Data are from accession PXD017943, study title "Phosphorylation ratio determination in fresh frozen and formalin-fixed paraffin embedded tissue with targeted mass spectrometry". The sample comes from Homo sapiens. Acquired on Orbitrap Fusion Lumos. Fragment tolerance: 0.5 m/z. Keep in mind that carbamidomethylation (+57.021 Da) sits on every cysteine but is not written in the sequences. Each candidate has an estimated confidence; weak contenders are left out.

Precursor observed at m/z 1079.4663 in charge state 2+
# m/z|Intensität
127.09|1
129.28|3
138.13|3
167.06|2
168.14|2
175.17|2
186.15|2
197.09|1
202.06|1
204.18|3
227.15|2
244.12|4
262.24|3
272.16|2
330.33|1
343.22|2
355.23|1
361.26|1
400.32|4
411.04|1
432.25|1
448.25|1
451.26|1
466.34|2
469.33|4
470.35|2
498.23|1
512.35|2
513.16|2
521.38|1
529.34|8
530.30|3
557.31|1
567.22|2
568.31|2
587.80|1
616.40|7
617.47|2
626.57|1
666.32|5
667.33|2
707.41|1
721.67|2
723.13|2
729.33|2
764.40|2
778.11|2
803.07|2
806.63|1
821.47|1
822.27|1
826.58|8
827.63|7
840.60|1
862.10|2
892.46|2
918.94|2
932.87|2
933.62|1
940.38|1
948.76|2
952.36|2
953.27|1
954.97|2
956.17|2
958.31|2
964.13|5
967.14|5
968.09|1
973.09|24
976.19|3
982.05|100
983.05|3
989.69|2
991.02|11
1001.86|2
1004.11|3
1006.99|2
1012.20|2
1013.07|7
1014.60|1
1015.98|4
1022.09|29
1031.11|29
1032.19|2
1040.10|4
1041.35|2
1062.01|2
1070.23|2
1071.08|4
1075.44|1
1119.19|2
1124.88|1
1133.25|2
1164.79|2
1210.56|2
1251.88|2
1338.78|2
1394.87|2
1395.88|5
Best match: SRSS[Phospho]S[Phospho]VGSSSSYPISPAVSR (0.35); SRS[Phospho]SS[Phospho]VGSSSSYPISPAVSR (0.30); S[Phospho]RSSS[Phospho]VGSSSSYPISPAVSR (0.10); SRS[Phospho]S[Phospho]SVGSSSSYPISPAVSR (0.05)
The doubt is over which residue is modified.
Source protein: Plectin (PLEC, Q15149)
Explained peaks (best match): y8 826.58 | y5 529.34 | y6 616.40 | b6-H3PO4 666.32 | b4-H3PO4 400.32 | y2 262.24 | y5 isotope 530.30 | b2-NH3 227.15 | y6 isotope 617.47 | y5-NH3 512.35 | y1 175.17 | y14 1394.87 | b6-H3PO4 isotope 667.33 | b5-H3PO4 567.22